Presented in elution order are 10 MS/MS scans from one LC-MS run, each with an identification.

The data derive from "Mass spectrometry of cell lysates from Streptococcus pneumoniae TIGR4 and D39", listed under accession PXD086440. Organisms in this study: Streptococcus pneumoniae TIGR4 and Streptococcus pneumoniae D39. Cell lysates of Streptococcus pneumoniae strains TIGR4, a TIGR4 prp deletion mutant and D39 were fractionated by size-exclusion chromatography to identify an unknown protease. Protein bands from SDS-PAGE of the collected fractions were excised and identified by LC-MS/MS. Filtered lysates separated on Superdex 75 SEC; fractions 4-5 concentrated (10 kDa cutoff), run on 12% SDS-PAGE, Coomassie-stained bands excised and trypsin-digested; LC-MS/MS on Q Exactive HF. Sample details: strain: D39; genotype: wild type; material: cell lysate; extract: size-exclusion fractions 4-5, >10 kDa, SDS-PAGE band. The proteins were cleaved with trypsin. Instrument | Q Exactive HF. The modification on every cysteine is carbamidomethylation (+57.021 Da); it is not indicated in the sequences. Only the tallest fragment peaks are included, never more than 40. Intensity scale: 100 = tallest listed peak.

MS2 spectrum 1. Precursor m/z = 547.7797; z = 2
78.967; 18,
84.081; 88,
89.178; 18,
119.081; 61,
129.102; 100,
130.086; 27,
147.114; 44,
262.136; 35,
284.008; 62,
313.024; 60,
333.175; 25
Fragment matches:
y1 +K 147.11
y2 +D 262.14
y3 +A 333.18
y1-H2O 129.10
y1-NH3 130.09
imm. K-NH3 84.08
Match: KASM(ox)QSIADK
Match confidence: 0.90
Error: +1.0 ppm
Matched intensity: 59%
Protein's organism: Streptococcus pneumoniae

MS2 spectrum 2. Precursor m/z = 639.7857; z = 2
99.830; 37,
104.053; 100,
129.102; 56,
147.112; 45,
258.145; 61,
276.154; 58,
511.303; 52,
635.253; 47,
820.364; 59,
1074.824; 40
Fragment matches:
y1 +K 147.11
y2 +E 276.15
y5 +EDD 635.25
y7 +GK 820.36
y1-H2O 129.10
y2-H2O 258.15
imm. M 104.05
Match: AAMNAGKEDDEK
Match confidence: 0.90
Error: +0.8 ppm
Matched intensity: 77%
Protein's organism: Streptococcus pneumoniae

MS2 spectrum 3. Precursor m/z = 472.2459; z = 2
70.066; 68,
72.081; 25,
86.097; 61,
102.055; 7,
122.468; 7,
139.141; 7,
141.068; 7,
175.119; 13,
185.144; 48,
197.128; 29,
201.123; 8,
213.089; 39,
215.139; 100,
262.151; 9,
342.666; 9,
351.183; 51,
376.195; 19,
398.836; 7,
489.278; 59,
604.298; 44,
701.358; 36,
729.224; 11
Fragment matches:
y1 +R 175.12
y2 +S 262.15
y3 +N 376.20
y4 +I 489.28
y6 +PD 701.36
y6^2 351.18
y6-NH3^2 342.67
a1 102.06
a2 215.14
int(PD) 213.09
imm. P 70.07
imm. L/I 86.10
Match: ELPDINSR
Match confidence: 0.99
Error: +0.2 ppm
Matched intensity: 71%
Protein's organism: Streptococcus pneumoniae

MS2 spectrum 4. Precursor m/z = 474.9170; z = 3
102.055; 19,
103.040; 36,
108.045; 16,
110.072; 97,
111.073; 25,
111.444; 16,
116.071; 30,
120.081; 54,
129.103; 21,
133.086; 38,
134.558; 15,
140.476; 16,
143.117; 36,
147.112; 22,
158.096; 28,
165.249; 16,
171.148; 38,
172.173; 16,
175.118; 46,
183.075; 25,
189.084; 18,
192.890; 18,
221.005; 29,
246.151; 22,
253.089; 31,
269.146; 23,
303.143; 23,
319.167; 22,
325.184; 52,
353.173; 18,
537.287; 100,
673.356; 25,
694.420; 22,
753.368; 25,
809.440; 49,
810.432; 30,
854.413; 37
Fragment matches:
y1 +R 175.12
y5 537.29
y5^2 269.15
y7 +SE 753.37
y8 +T 854.41
b2-H2O 183.08
a1 102.06
imm. H 110.07
Match: EAGIVVTSEPGHAR
Match confidence: 0.90
Error: +2.0 ppm
Matched intensity: 32%
Protein's organism: Streptococcus pneumoniae

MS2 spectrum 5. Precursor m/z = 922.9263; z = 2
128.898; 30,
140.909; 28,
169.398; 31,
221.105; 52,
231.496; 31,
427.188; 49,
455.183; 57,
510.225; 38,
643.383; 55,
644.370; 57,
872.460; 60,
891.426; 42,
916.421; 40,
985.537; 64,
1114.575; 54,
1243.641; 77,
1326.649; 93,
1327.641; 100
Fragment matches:
y5 643.38
y7 +ND 872.46
y8 +L 985.54
y9 +E 1114.58
y10 +E 1243.64
b4 455.18
y11-CH4SO 1326.65
a4 427.19
y11-CH4SO isotope 1327.64
Match: STEHM(ox)EELNDQQIVR
Match confidence: 0.90
Error: +0.5 ppm
Matched intensity: 64%
Protein's organism: Streptococcus pneumoniae

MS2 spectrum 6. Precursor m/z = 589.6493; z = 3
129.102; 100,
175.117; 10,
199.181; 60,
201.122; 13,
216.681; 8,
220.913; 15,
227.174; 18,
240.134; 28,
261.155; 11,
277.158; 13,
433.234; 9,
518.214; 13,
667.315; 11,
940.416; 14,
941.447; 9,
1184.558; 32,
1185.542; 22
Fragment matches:
y2 +NK 261.16
y4 +TA 433.23
y11 1184.56
b2 +LI 227.17
y1-H2O 129.10
a2 199.18
Match: LIVEKPFGTDYATANK
Match confidence: 0.90
Error: +0.6 ppm
Matched intensity: 60%
Protein's organism: Streptococcus pneumoniae

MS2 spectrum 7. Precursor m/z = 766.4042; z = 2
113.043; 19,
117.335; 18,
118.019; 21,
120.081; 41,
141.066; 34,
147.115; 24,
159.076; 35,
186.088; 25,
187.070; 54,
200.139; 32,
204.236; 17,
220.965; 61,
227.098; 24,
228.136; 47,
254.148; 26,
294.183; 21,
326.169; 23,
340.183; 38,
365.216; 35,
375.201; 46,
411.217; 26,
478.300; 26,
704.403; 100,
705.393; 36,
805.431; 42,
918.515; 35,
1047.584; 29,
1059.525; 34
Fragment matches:
y1 +K 147.12
y2 +F 294.18
y3 +A 365.22
y4 +L 478.30
y6 +PE 704.40
y7 +T 805.43
y8 +L 918.52
y9 +E 1047.58
b2 +GE 187.07
a2 159.08
int(AN) 186.09
int(PEL) 340.18
imm. F 120.08
Match: GEANLELTPELAFK
Match confidence: 0.99
Error: +0.6 ppm
Matched intensity: 52%
Protein's organism: Streptococcus pneumoniae

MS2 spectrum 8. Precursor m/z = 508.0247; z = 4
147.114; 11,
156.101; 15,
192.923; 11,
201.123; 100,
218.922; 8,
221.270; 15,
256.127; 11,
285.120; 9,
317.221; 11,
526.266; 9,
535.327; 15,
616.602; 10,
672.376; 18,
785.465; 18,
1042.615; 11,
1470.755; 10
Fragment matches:
y1 +K 147.11
y3 +GL 317.22
y5 +FA 535.33
y6 +H 672.38
y7 +I 785.47
y10 +TGV 1042.62
a2 201.12
Match: DIFKQEEPTGVIHFAGLK
Match confidence: 0.90
Error: +0.8 ppm
Matched intensity: 65%
Protein's organism: Streptococcus pneumoniae

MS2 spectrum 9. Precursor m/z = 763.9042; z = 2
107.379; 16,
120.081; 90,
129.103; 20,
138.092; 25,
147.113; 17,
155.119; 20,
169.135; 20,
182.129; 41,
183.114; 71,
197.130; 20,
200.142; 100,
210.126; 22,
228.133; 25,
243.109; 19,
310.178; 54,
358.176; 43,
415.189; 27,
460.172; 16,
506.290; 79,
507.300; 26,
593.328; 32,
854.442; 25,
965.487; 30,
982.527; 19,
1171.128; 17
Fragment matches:
y1 +K 147.11
y2 +Y 310.18
y4 +PV 506.29
y5 +S 593.33
y7 +NF 854.44
b2 +QV 228.13
y1-H2O 129.10
y8-NH3 965.49
b2-H2O 210.13
b3-NH3 358.18
a2 200.14
int(PV-CO) 169.14
int(PV) 197.13
int(QN) 243.11
imm. F 120.08
Match: QVFGIQNFSPVYK
Match confidence: 0.99
Error: +0.6 ppm
Matched intensity: 68%
Protein's organism: Streptococcus pneumoniae

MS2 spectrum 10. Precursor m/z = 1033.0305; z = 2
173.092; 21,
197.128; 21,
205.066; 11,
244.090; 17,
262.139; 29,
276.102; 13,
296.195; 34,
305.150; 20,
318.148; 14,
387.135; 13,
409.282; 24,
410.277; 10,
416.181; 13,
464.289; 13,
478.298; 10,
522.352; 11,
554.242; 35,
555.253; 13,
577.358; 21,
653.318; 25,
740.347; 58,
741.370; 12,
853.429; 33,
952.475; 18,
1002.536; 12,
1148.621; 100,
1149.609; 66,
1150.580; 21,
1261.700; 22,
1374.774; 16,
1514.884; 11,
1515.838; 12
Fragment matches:
y2 +DK 262.14
y4 +YE 554.24
y5 +V 653.32
y6 +S 740.35
y7 +I 853.43
y10 +PVV 1148.62
y11 +I 1261.70
y12 +I 1374.77
b2 +TA 173.09
b4 +DQ 416.18
int(PV) 197.13
int(GM(ox)) 205.07
int(DQ) 244.09
int(AGM(ox)) 276.10
int(PVV) 296.20
int(GM(ox)I) 318.15
int(IPVV) 409.28
Match: TADQAGM(ox)IIPVVISVYEDK
Match confidence: 0.99
Error: +0.7 ppm
Matched intensity: 65%
Protein's organism: Streptococcus pneumoniae